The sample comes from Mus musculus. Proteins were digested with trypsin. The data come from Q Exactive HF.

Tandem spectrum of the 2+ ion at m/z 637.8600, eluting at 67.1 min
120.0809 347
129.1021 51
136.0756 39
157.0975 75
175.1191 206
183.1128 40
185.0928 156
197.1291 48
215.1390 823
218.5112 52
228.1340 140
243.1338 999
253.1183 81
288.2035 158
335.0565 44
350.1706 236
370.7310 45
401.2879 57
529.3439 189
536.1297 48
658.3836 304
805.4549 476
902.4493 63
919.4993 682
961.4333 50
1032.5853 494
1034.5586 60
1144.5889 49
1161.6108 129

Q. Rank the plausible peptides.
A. LEINFEQLLR
Est. probability: 99%

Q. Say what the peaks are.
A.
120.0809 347 immonium F
129.1021 51 unassigned
136.0756 39 unassigned
157.0975 75 unassigned
175.1191 206 y1+
183.1128 40 unassigned
185.0928 156 unassigned
197.1291 48 unassigned
215.1390 823 a2+
218.5112 52 unassigned
228.1340 140 internal IN
243.1338 999 b2+
253.1183 81 unassigned
288.2035 158 y2+
335.0565 44 unassigned
350.1706 236 unassigned
370.7310 45 unassigned
401.2879 57 y3+
529.3439 189 y4+
536.1297 48 unassigned
658.3836 304 y5+
805.4549 476 y6+
902.4493 63 unassigned
919.4993 682 y7+
961.4333 50 unassigned
1032.5853 494 y8+
1034.5586 60 unassigned
1144.5889 49 y9-NH3+
1161.6108 129 y9+

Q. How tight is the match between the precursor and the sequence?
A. The error is +1.9 ppm, given a calculated m/z of 637.8588.

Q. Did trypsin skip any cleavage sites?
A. Missed cleavages: none.

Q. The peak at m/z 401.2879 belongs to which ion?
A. The m/z 401.2879 peak is y3+, meaning the last 3 residues (LLR), charge 1+.